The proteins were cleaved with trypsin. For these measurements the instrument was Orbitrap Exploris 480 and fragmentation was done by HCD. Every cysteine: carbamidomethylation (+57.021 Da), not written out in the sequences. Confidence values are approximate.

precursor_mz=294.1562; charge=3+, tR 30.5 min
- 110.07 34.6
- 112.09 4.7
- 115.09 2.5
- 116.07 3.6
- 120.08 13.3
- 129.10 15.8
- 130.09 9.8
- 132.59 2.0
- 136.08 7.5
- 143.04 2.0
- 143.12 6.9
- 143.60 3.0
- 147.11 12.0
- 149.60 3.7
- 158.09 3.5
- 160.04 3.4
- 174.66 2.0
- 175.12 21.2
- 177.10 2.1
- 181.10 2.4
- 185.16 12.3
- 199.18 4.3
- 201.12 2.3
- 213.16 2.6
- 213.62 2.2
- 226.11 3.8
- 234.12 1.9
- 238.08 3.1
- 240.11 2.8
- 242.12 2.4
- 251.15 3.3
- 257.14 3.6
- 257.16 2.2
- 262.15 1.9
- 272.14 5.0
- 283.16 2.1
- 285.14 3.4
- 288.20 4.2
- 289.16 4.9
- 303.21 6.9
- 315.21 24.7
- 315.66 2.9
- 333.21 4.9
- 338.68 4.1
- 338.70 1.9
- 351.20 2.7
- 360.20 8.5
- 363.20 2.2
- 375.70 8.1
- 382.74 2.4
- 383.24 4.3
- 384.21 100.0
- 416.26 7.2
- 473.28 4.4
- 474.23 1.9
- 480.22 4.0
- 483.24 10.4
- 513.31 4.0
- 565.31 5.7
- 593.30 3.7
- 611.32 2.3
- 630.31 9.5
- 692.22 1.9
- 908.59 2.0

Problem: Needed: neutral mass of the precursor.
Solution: Take the m/z, subtract 1.00728, multiply what remains by 3, and you get 879.447 Da.

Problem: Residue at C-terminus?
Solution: Arginine, i.e. R.

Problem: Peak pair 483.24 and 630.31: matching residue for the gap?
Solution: The difference is 147.07, which corresponds to phenylalanine (F), residue mass 147.07.

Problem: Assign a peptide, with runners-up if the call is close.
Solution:
* LHFGHNR	0.98

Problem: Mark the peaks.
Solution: 110.07 [immonium H], 112.09 [immonium R-NH3], 120.08 [immonium F], 158.09 [y1-NH3+], 175.12 [y1+], 213.62 [y3++], 242.12 [y4++], 251.15 [b2+], 272.14 [y2-NH3+], 289.16 [y2+], 315.66 [y5++], 483.24 [y4+], 630.31 [y5+]